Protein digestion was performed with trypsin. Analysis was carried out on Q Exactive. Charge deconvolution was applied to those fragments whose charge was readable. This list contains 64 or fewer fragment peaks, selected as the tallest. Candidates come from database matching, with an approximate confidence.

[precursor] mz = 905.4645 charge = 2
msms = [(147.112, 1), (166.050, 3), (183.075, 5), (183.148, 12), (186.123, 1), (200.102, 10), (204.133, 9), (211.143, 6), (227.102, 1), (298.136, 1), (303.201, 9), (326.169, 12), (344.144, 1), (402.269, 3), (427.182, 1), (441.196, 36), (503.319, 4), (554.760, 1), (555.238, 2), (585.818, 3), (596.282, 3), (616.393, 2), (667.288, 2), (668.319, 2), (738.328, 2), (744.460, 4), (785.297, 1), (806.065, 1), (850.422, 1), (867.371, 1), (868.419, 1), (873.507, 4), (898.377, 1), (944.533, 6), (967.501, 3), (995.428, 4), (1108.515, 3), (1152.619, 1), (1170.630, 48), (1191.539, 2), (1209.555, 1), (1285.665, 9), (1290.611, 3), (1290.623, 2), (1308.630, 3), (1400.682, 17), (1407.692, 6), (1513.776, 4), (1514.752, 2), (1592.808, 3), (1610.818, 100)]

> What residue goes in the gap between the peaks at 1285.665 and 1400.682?
With a residue mass of 115.027, aspartate (D) matches the gap of 115.017.

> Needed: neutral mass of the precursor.
It is 1808.914 Da, since (m/z − 1.00728) × 2 gives that value.

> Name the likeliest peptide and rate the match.
AQPLDDPEAEQLTVVGK
Estimated confidence: 99%

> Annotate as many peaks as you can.
y1 at 147.112 | y2 at 204.133 | y3 at 303.201 | y4 at 402.269 | y5 at 503.319 | y7 at 744.460 | y8 at 873.507 | y9 at 944.533 | y11 at 1170.630 | y11++ at 585.818 | y12 at 1285.665 | y13 at 1400.682 | y14 at 1513.776 | y15 at 1610.818 | b2 at 200.102 | y2-H2O at 186.123 | y11-H2O at 1152.619 | y15-H2O at 1592.808 | b2-NH3 at 183.075 | PL-CO internal at 183.148 | PL internal at 211.143 | PE internal at 227.102 | PEA internal at 298.136 | PLD internal at 326.169 | LDD internal at 344.144 | PEAE internal at 427.182 | PLDD internal at 441.196 | PEAEQ internal at 555.238 | PLDDPE internal at 667.288 | PEAEQL internal at 668.319

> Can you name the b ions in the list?
b2.

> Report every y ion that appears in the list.
y1, y2, y3, y4, y5, y7, y8, y9, y11, y12, y13, y14 and y15.

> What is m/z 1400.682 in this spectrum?
At m/z 1400.682: y13, corresponding to the last 13 residues (DDPEAEQLTVVGK), charge 1+.